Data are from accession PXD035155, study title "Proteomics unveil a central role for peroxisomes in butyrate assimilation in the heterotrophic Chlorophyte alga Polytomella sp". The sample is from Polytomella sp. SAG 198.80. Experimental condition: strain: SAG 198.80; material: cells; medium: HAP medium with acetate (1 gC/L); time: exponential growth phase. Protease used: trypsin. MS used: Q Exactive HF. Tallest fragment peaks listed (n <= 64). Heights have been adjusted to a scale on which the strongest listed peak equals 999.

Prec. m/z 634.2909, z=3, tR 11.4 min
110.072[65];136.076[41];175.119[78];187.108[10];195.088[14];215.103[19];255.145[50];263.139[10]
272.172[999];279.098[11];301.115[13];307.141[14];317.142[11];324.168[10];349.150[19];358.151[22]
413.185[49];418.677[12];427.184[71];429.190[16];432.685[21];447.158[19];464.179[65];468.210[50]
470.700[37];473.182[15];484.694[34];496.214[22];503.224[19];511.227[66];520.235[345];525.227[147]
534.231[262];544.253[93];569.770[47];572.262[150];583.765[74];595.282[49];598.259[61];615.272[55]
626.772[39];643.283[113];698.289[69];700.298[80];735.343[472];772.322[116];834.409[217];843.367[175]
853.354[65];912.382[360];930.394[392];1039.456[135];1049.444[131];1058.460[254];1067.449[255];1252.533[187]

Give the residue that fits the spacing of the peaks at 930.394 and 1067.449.
Spacing 137.055 -> histidine (H), residue mass 137.059.

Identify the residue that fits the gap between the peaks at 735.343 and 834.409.
Measured gap 99.066 versus residue mass 99.068: a match to valine (V).

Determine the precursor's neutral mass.
The expression (m/z − 1.00728) × 3 evaluates to 1899.851 Da.

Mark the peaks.
mz,ion
110.072,immonium H
136.076,immonium Y
175.119,y1
187.108,a2
195.088,internal-GH
215.103,b2
255.145,y2-NH3
263.139,internal-VY
272.172,y2
279.098,internal-DY
301.115,internal-GQD
324.168,internal-SHV
349.150,internal-YGQ
358.151,internal-YGH
429.190,internal-YGHA
464.179,internal-YGQD
525.227,b10-H2O++
534.231,b10++
583.765,b11++
643.283,b6
735.343,y6
772.322,b7
834.409,y7
843.367,b8
912.382,b9-H2O
930.394,b9
1039.456,a10
1049.444,b10-H2O
1067.449,b10

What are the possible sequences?
1. VDYGHAEASHVYGQDPR (0.99)

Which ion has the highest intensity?
m/z 272.172 corresponds to y2, i.e. the last 2 residues (PR), charge 1+.